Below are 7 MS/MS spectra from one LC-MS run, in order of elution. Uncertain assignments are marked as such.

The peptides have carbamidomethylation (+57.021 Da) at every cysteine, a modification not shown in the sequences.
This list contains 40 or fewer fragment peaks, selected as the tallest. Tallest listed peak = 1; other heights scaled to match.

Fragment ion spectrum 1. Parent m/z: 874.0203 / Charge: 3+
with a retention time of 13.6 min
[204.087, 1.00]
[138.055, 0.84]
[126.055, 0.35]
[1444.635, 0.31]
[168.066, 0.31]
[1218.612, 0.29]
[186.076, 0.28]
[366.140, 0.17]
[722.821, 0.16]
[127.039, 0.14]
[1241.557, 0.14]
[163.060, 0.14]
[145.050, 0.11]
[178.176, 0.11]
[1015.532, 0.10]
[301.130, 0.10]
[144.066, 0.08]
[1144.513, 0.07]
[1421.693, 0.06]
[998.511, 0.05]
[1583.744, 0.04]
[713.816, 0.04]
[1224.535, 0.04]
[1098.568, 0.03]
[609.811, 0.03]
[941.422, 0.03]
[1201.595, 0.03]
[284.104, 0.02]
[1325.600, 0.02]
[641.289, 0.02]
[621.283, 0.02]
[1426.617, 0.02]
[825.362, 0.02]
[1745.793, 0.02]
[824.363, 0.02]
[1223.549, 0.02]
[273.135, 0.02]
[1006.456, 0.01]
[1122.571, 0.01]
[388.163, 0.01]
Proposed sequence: YHSQTYGNGSK plus an N-glycan near 1378 Da; its composition is open (0.90)
Ion assignments:
138.055 → ox HexNAc fragment
144.066 → ox HexNAc fragment
168.066 → ox HexNAc-2H2O
186.076 → ox HexNAc-H2O
204.087 → ox HexNAc
273.135 → a2
301.130 → b2
366.140 → ox HexHexNAc
388.163 → b3
621.283 → Y0 2+
722.821 → Y1 2+
824.363 → Y2 2+
941.422 → y9
1241.557 → Y0
1444.635 → Y1

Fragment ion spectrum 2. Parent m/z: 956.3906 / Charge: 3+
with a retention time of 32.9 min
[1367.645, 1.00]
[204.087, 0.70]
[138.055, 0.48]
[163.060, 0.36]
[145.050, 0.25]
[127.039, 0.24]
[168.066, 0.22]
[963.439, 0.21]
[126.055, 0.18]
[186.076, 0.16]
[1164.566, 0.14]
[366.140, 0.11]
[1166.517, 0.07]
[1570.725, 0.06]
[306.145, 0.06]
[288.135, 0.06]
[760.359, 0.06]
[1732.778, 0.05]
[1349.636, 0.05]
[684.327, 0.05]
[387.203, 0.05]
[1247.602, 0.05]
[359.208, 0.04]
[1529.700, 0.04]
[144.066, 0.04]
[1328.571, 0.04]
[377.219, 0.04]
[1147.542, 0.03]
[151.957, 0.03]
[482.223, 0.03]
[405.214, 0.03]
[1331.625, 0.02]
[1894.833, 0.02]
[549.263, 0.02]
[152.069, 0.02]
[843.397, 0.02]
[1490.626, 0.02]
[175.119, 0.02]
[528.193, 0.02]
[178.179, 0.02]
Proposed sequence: FGTVPN[+1702.5813]GSTER (0.90)
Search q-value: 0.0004 | Stretches of unproven order: F1-T3, P5-N6, G7-S8, T9-E10
Ion assignments:
138.055 → ox HexNAc fragment
144.066 → ox HexNAc fragment
168.066 → ox HexNAc-2H2O
175.119 → y1
186.076 → ox HexNAc-H2O
204.087 → ox HexNAc
288.135 → b3-H2O
306.145 → b3
366.140 → ox HexHexNAc
377.219 → a4
387.203 → b4-H2O
405.214 → b4
528.193 → ox Hex2HexNAc
549.263 → y5
684.327 → Y1 2+
760.359 → b8
843.397 → b9-H2O
1164.566 → Y0
1367.645 → Y1
1570.725 → Y2
1732.778 → Y3
1894.833 → Y4

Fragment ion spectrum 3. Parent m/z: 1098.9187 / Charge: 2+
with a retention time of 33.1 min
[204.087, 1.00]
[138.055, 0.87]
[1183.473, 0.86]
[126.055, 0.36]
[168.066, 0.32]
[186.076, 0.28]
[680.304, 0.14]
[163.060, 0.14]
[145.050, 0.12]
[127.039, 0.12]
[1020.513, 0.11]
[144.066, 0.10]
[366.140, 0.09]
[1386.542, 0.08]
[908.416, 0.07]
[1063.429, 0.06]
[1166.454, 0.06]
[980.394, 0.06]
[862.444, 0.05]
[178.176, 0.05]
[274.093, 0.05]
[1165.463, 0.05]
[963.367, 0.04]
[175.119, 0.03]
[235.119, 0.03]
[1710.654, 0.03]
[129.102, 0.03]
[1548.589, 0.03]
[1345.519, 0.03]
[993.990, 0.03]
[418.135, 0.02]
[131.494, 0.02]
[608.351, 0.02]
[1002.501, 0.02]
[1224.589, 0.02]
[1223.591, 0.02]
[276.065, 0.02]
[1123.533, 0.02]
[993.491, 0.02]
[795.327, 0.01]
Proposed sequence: CDLDGMNR carrying about 1216 Da of N-glycan of unsettled composition (0.90)
Ion assignments:
138.055 → ox HexNAc fragment
144.066 → ox HexNAc fragment
168.066 → ox HexNAc-2H2O
175.119 → y1
186.076 → ox HexNAc-H2O
204.087 → ox HexNAc
276.065 → b2
366.140 → ox HexHexNAc
980.394 → Y0
1183.473 → Y1
1386.542 → Y2
1548.589 → Y3
1710.654 → Y4

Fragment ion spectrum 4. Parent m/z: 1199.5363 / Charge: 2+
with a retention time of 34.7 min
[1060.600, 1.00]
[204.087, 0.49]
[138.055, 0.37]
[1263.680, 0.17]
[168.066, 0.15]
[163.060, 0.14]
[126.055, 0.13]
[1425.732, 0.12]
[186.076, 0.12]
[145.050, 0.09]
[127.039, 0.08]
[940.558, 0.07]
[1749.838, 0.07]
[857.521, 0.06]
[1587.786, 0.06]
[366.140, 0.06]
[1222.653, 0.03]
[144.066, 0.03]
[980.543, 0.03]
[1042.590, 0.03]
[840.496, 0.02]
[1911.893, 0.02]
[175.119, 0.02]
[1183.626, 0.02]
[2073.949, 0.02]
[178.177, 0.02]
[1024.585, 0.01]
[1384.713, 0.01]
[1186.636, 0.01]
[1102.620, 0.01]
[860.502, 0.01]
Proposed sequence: no peptide assigned

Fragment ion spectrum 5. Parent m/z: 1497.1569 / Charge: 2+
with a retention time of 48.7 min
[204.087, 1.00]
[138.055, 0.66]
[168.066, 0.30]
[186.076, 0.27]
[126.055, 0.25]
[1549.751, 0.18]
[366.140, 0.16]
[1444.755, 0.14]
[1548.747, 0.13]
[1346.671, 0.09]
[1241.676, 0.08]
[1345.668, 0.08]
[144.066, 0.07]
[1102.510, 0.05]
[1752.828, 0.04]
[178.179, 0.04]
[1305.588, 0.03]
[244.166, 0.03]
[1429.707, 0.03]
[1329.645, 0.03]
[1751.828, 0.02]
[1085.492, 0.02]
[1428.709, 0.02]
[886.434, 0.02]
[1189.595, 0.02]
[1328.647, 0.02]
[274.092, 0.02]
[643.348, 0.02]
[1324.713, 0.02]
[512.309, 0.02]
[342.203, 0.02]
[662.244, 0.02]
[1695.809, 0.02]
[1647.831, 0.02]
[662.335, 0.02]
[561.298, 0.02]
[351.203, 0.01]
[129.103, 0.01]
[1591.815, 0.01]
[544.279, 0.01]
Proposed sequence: VELVAMNETDPK plus an N-glycan near 1648 Da; its composition is open (0.90)
Ion assignments:
129.103 → y1-H2O
138.055 → ox HexNAc fragment
144.066 → ox HexNAc fragment
168.066 → ox HexNAc-2H2O
186.076 → ox HexNAc-H2O
204.087 → ox HexNAc
244.166 → y2
342.203 → b3
366.140 → ox HexHexNAc
512.309 → b5
643.348 → b6
886.434 → b8
1085.492 → b10-NH3
1102.510 → b10
1345.668 → Y0
1346.671 → Y0 M+1
1548.747 → Y1
1549.751 → Y1 M+1
1751.828 → Y2
1752.828 → Y2 M+1

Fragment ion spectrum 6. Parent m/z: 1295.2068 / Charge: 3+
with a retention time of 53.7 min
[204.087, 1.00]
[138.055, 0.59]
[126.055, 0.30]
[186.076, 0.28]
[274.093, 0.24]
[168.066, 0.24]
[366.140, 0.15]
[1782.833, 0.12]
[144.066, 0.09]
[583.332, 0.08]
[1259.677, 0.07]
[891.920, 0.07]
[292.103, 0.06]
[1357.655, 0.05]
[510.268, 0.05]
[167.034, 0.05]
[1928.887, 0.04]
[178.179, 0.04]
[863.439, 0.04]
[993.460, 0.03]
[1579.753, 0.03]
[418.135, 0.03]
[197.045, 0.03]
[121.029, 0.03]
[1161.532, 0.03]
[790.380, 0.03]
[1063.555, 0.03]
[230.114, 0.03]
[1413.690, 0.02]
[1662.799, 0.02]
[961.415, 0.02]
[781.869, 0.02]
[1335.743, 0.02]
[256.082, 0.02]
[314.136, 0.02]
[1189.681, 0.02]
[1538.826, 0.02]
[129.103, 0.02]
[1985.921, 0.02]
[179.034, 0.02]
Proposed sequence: unknown

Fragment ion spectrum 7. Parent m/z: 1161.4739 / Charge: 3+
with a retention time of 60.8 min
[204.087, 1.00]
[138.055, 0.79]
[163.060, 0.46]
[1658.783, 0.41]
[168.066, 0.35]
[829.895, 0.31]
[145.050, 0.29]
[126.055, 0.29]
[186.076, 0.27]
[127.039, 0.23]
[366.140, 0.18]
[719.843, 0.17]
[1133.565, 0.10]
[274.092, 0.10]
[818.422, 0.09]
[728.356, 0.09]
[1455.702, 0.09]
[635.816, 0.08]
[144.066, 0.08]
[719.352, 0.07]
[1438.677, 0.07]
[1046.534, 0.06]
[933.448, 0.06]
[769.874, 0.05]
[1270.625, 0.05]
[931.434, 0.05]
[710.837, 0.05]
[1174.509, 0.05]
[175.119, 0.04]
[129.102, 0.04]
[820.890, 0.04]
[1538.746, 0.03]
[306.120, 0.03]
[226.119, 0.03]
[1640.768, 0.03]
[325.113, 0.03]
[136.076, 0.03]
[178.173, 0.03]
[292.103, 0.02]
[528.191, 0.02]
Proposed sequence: ANHSLDVSFYFR with an N-glycan of about 2027 Da, composition not settled (0.90)
Ion assignments:
136.076 → Imm-Y
138.055 → ox HexNAc fragment
144.066 → ox HexNAc fragment
168.066 → ox HexNAc-2H2O
175.119 → y1
186.076 → ox HexNAc-H2O
204.087 → ox HexNAc
306.120 → b3-NH3
366.140 → ox HexHexNAc
528.191 → ox Hex2HexNAc
635.816 → y10 2+
719.352 → y5
728.356 → Y0 2+
818.422 → y6
829.895 → Y1 2+
931.434 → Y2 2+
933.448 → y7
1046.534 → y8
1133.565 → y9
1174.509 → Y5 2+
1270.625 → y10
1455.702 → Y0
1658.783 → Y1

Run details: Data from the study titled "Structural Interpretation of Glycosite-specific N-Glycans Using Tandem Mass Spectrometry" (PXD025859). Digestion: trypsin. Recorded with HCD fragmentation (instrument: Orbitrap Fusion Lumos).